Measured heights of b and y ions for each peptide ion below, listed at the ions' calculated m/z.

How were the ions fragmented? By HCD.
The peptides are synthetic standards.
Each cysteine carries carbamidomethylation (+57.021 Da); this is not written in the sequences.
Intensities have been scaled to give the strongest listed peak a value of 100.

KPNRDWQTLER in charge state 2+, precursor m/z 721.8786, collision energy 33
  [175.119,100] y1
  [226.155,6] b2
  [304.162,3] y2
  [417.246,6] y3
  [463.236,3] b7++
  [496.299,11] b4
  [513.759,8] b8++
  [518.293,8] y4
  [552.283,8] y8++
  [570.301,11] b9++
  [609.305,11] y9++
  [611.326,53] b5
  [634.823,11] b10++
  [646.352,6] y5
  [657.831,31] y10++
  [797.405,6] b6
  [832.431,67] y6
  [925.464,8] b7
  [947.458,25] y7
  [1026.512,6] b8
  [1139.596,6] b9
  [1268.638,47] b10

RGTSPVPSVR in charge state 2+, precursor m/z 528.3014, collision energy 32
  [175.119,100] y1
  [214.130,2] b2
  [250.135,5] b5++
  [274.187,5] y2
  [299.669,2] b6++
  [315.178,5] b3
  [348.195,4] b7++
  [391.711,2] b8++
  [402.210,11] b4
  [441.246,58] b9++
  [458.272,15] y4
  [557.341,2] y5
  [598.331,98] b6
  [654.393,26] y6
  [741.425,10] y7
  [782.416,20] b8
  [842.473,10] y8
  [881.484,36] b9
  [899.495,43] y9

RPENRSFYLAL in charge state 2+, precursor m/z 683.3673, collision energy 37
  [132.102,35] y1
  [203.139,47] y2
  [254.161,23] b2
  [327.178,28] b5++
  [370.694,22] b6++
  [383.204,25] b3
  [444.228,16] b7++
  [497.247,10] b4
  [525.759,44] b8++
  [582.301,48] b9++
  [617.820,49] b10++
  [869.488,8] y7
  [983.531,44] y8
  [1050.512,10] b8
  [1112.573,15] y9
  [1209.626,100] y10

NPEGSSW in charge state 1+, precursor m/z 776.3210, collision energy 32
  [205.097,39] y1
  [212.103,100] b2
  [292.129,33] y2
  [341.146,66] b3
  [398.167,33] b4
  [662.278,92] y6

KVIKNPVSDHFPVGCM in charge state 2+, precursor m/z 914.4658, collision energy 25
  [228.171,3] b2
  [310.089,5] y2
  [341.255,15] b3
  [367.110,5] y3
  [469.350,19] b4
  [563.232,100] y5
  [583.393,15] b5
  [633.354,16] b11++
  [681.880,6] b12++
  [710.300,24] y6
  [731.414,46] b13++
  [744.342,5] y13++
  [759.925,13] b14++
  [779.514,6] b7
  [800.884,23] y14++
  [839.940,29] b15++
  [847.359,18] y7
  [850.418,17] y15++
  [866.546,6] b8
  [962.386,3] y8
  [981.573,17] b9
  [1049.418,10] y9
  [1118.632,15] b10
  [1245.539,29] y11
  [1265.700,46] b11
  [1359.582,14] y12
  [1487.677,4] y13

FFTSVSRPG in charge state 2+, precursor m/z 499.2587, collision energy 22
  [173.092,9] y2
  [295.144,47] b2
  [329.193,4] y3
  [352.190,7] y7++
  [396.192,14] b3
  [413.216,2] b7++
  [416.225,27] y4
  [425.725,4] y8++
  [483.224,2] b4
  [515.294,15] y5
  [582.292,2] b5
  [602.326,32] y6
  [703.373,100] y7
  [825.425,7] b7
  [850.442,5] y8

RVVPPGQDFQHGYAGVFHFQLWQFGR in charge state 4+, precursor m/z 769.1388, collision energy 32
  [175.119,36] y1
  [347.177,14] y5++
  [355.245,100] b3
  [379.209,13] y3
  [507.267,18] y4
  [609.812,21] y9++
  [631.325,32] b11++
  [650.657,35] y16+++
  [659.836,26] b12++
  [664.999,32] b18+++
  [693.347,71] y5
  [714.022,17] b19+++
  [734.431,13] b7
  [741.368,47] b13++
  [742.366,17] y18+++
  [756.708,27] b20+++
  [761.391,15] y12++
  [776.886,17] b14++
  [796.910,19] y13++
  [805.397,65] b15++
  [806.431,71] y6
  [849.458,67] b8
  [854.931,85] b16++
  [856.429,17] b22+++
  [878.441,21] y14++
  [906.952,81] y15++
  [928.466,86] b17++
  [934.489,86] y7
  [975.482,74] y16++
  [996.526,38] b9
  [1081.558,88] y8
  [1124.585,44] b10
  [1134.558,14] b20++
  [1218.617,27] y9

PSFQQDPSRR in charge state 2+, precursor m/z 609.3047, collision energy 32
  [175.119,32] y1
  [185.092,6] b2
  [332.160,5] b3
  [443.728,2] y7++
  [460.219,11] b4
  [515.305,100] y4
  [517.262,10] y8++
  [522.249,2] b9++
  [560.778,9] y9++
  [588.278,6] b5
  [630.332,3] y5
  [703.305,64] b6
  [758.390,2] y6
  [886.449,1] y7
  [1043.490,9] b9

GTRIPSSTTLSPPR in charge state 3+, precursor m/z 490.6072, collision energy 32
  [175.119,10] y1
  [185.116,7] y3++
  [228.632,2] y4++
  [263.161,1] b5++
  [272.172,10] y2
  [306.677,1] b6++
  [315.178,5] b3
  [350.193,2] b7++
  [369.224,45] y3
  [428.262,8] b4
  [451.241,3] b9++
  [456.257,100] y4
  [569.341,46] y5
  [612.346,13] b6
  [670.388,22] y6
  [699.378,15] b7
  [771.436,4] y7
  [800.426,8] b8
  [858.468,3] y8
  [901.474,16] b9
  [1014.558,1] b10

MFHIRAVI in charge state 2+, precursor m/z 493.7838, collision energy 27
  [132.102,8] y1
  [231.170,3] y2
  [279.116,7] b2
  [343.184,4] b5++
  [354.729,100] y6++
  [378.702,12] b6++
  [416.175,19] b3
  [428.237,25] b7++
  [458.309,13] y4
  [529.259,2] b4
  [571.393,30] y5
  [685.360,2] b5
  [708.452,43] y6
  [756.397,7] b6
  [855.520,17] y7